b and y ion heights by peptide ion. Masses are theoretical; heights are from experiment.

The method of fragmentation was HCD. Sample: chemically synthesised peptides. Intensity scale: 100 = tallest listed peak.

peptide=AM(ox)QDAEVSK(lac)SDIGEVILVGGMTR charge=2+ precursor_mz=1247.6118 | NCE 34
175.119 27 y1
219.080 14 b2
347.138 17 b3
462.165 25 b4
464.229 13 y4
521.250 100 y5
533.202 16 b5
620.318 38 y6
662.245 14 b6
733.403 33 y7
846.487 28 y8
945.555 18 y9
1131.619 46 y11
1244.703 41 y12
1359.730 25 y13
1446.762 49 y14
1646.878 20 y15
1733.910 79 y16
1832.979 14 y17
1962.021 10 y18

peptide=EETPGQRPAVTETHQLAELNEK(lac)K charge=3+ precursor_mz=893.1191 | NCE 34
147.113 28 y1
259.092 33 b2
347.229 100 y2
360.140 10 b3
476.271 16 y3
590.314 27 y4
641.344 15 y10^2+
691.867 8 y11^2+
703.398 31 y5
767.368 32 b14^2+
798.374 16 b7
831.398 74 b15^2+
832.441 21 y6
887.940 39 b16^2+
903.478 74 y7
923.458 31 b17^2+
940.492 5 y16^2+
966.464 9 b9
987.979 32 b18^2+
1016.562 75 y8
1044.521 15 b19^2+
1065.532 15 b10
1101.543 15 b20^2+
1144.621 34 y9
1159.609 20 y20^2+
1166.064 27 b21^2+
1166.580 48 b11
1210.132 7 y21^2+
1266.122 7 b22^2+
1281.680 12 y10
1295.623 49 b12
1396.670 59 b13
1533.729 20 b14

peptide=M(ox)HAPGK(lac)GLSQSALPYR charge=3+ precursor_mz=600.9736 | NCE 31
175.119 69 y1
218.121 9 y3^2+
274.663 5 y4^2+
285.102 41 b2
338.182 22 y2
355.668 6 b6^2+
356.139 50 b3
384.179 49 b7^2+
435.235 80 y3
440.721 14 b8^2+
461.243 6 y8^2+
484.237 13 b9^2+
510.213 6 b5
548.319 40 y4
591.782 5 b11^2+
619.356 51 y5
627.301 7 b12^2+
706.388 100 y6
710.329 18 b6
758.910 1 y14^2+
767.350 56 b7
834.447 29 y7
880.435 26 b8
921.479 35 y8
967.467 1 b9
1034.563 2 y9
1091.584 6 y10
1095.525 1 b10
1182.557 1 b11
1253.594 1 b12

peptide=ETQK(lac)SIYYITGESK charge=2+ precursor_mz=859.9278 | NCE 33
147.113 18 y1
231.098 6 b2
234.145 43 y2
359.156 10 b3
363.187 7 y3
420.209 49 y4
521.257 100 y5
559.272 8 b4
634.341 48 y6
797.404 59 y7
960.467 91 y8
1073.551 38 y9
1160.583 98 y10
1360.699 36 y11

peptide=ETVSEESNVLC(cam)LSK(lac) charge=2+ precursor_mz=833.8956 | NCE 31
219.134 21 y1
231.098 100 b2
330.166 57 b3
417.198 20 b4
546.241 21 b5
625.800 7 y10^2+
669.316 25 y11^2+
769.374 5 y13^2+
1088.511 1 b10
1537.741 2 y13

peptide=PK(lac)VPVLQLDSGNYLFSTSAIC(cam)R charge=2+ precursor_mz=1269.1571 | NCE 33
175.119 8 y1
298.176 100 b2
397.245 57 b3
494.297 5 b4
593.366 5 b5
706.450 5 b6
834.508 2 b7
1388.663 5 y12

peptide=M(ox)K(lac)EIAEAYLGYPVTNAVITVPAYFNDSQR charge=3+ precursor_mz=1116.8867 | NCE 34
175.119 11 y1
390.210 11 y3
549.254 6 y9^2+
619.279 2 y5
766.348 5 y6
929.411 7 y7
1000.448 3 y8
1097.501 100 y9
1196.569 9 y10
1297.617 20 y11
1410.701 20 y12
1509.770 6 y13
1795.897 2 y16

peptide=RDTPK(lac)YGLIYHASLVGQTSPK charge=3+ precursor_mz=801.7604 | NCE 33
147.113 52 y1
244.166 97 y2
272.135 12 b2
331.198 34 y3
373.183 8 b3
417.211 8 b6^2+
432.245 14 y4
445.722 35 b7^2+
502.264 17 b8^2+
558.806 12 b9^2+
562.807 33 y11^2+
617.325 28 y6
640.338 6 b10^2+
644.338 8 y12^2+
670.352 16 b5
708.867 37 b11^2+
716.394 28 y7
744.386 30 b12^2+
787.902 53 b13^2+
829.478 14 y8
833.415 9 b6
844.444 20 b14^2+
890.437 47 b7
893.978 20 b15^2+
916.510 83 y9
922.489 8 b16^2+
986.518 13 b17^2+
987.547 92 y10
1003.521 75 b8
1016.049 8 y18^2+
1116.605 77 b9
1124.606 50 y11
1279.668 100 b10
1287.669 25 y12
1416.727 8 b11

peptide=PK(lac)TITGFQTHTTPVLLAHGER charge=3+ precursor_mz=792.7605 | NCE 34
175.119 23 y1
298.176 59 b2
304.162 3 y2
361.183 8 y3
399.224 29 b3
496.288 4 y9^2+
498.242 13 y4
512.308 7 b4
569.279 16 y5
592.309 6 b10^2+
613.356 3 b5
642.833 7 b11^2+
665.865 4 y12^2+
670.377 6 b6
682.363 14 y6
693.357 2 b12^2+
716.389 3 y13^2+
780.418 2 y14^2+
795.447 13 y7
817.445 4 b7
853.952 2 y15^2+
882.463 10 y16^2+
894.516 6 y8
932.987 17 y17^2+
945.504 6 b8
989.529 12 y18^2+
991.568 100 y9
1040.053 27 y19^2+
1046.552 7 b9
1092.616 44 y10
1140.111 7 y20^2+
1193.664 57 y11
1330.723 22 y12
1431.770 12 y13
1559.829 2 y14

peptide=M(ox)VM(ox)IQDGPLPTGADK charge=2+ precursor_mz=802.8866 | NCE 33
147.113 38 y1
247.111 25 b2
262.140 7 y2
333.177 4 y3
390.198 16 y4
394.146 47 b3
491.246 6 y5
507.231 9 b4
588.299 100 y6
701.383 2 y7
729.369 2 y14^2+
798.436 12 y8
855.457 47 y9
970.484 36 y10
1098.543 19 y11
1211.627 18 y12
1358.662 10 y13
1458.660 3 b14

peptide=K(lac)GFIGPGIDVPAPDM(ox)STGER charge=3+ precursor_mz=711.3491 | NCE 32
175.119 54 y1
181.095 11 y3^2+
258.145 33 b2
304.162 5 y2
336.689 1 b6^2+
361.183 6 y3
365.200 11 b7^2+
405.213 56 b3
421.742 2 b8^2+
454.693 100 y8^2+
462.231 40 y4
490.211 15 y9^2+
518.297 34 b4
538.737 47 y10^2+
575.319 47 b5
577.316 8 b11^2+
588.272 10 y11^2+
661.361 10 b13^2+
672.372 5 b6
696.298 29 y6
729.393 12 b7
842.477 2 b8
886.432 7 b17^2+
908.378 42 y8
957.504 34 b9
979.415 18 y9
1056.572 5 b10
1076.468 18 y10
1175.536 2 y11

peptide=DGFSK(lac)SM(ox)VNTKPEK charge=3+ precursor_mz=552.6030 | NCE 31
147.113 51 y1
173.056 34 b2
187.108 1 y3^2+
276.155 8 y2
301.679 1 y5^2+
320.124 28 b3
358.701 4 y6^2+
373.208 100 y3
407.156 10 b4
408.235 5 y7^2+
481.752 7 y8^2+
501.303 17 y4
525.268 60 y9^2+
602.351 16 y5
607.272 1 b5
625.326 37 y10^2+
668.842 63 y11^2+
690.827 1 b12^2+
716.394 31 y6
742.377 10 y12^2+
770.887 2 y13^2+
815.462 17 y7
841.340 1 b7
940.408 4 b8
962.498 7 y8
1049.530 23 y9

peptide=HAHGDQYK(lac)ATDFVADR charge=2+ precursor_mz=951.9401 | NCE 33
175.119 47 y1
209.103 58 b2
290.146 5 y2
346.162 8 b3
361.183 12 y3
460.251 8 y4
505.228 3 b8^2+
518.211 12 b5
607.320 54 y5
646.269 5 b6
722.347 8 y6
779.363 3 y13^2+
809.333 3 b7
823.394 12 y7
847.892 100 y14^2+
883.411 10 y15^2+
894.432 34 y8
1009.449 6 b8
1080.486 5 b9
1094.548 27 y9
1257.611 24 y10
1296.560 10 b11
1385.670 30 y11
1500.697 18 y12
1557.718 74 y13
1694.777 27 y14
1728.761 5 b15
1765.814 3 y15